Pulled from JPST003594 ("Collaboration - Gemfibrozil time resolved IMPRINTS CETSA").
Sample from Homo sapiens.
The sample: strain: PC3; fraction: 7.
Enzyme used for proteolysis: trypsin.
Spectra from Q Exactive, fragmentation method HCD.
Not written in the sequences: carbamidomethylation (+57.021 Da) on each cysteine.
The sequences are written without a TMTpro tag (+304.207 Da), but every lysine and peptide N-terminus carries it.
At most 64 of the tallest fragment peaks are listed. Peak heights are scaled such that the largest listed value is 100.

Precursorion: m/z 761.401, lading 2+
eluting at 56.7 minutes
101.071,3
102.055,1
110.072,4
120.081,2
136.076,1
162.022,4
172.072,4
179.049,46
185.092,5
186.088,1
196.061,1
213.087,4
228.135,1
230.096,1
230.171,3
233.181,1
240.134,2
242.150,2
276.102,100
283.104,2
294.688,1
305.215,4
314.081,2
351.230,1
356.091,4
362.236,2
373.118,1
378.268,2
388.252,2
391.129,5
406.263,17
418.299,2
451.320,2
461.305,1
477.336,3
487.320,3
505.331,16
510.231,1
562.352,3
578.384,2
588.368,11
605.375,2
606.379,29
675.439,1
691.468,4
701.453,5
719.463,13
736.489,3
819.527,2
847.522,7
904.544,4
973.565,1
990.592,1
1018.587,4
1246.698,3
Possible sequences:
* TVTLQGNLDPC (prob. 0.99)
Mods: only the fixed ones; Chemical formula: C58[13C]7H109N15[15N]2O22S; Theoretical neutral mass: 1520.7829 Da; Bond coverage: 10 of 10; Measured neutral mass: 1520.787 Da; Specificity: one end was not made by the enzyme
Fragment annotation:
101.071,3 imm Q
102.055,1 ?
110.072,4 ?
120.081,2 ?
136.076,1 ?
162.022,4 ?
172.072,4 GN internal
179.049,46 y1
185.092,5 DP-CO internal
186.088,1 QG internal
196.061,1 ?
213.087,4 DP internal
228.135,1 NL internal
230.096,1 ?
230.171,3 ?
233.181,1 ?
240.134,2 ?
242.150,2 LQ internal
276.102,100 y2
283.104,2 ?
294.688,1 ?
305.215,4 intact tag
314.081,2 ?
351.230,1 ?
356.091,4 ?
362.236,2 ?
373.118,1 y3-H2O
378.268,2 a1
388.252,2 ?
391.129,5 y3
406.263,17 b1
418.299,2 ?
451.320,2 ?
461.305,1 ?
477.336,3 a2
487.320,3 b2-H2O
505.331,16 b2
510.231,1 ?
562.352,3 ?
578.384,2 a3
588.368,11 b3-H2O
605.375,2 ?
606.379,29 b3
675.439,1 ?
691.468,4 a4
701.453,5 b4-H2O
719.463,13 b4
736.489,3 ?
819.527,2 a5
847.522,7 b5
904.544,4 b6
973.565,1 ?
990.592,1 a7
1018.587,4 b7
1246.698,3 b9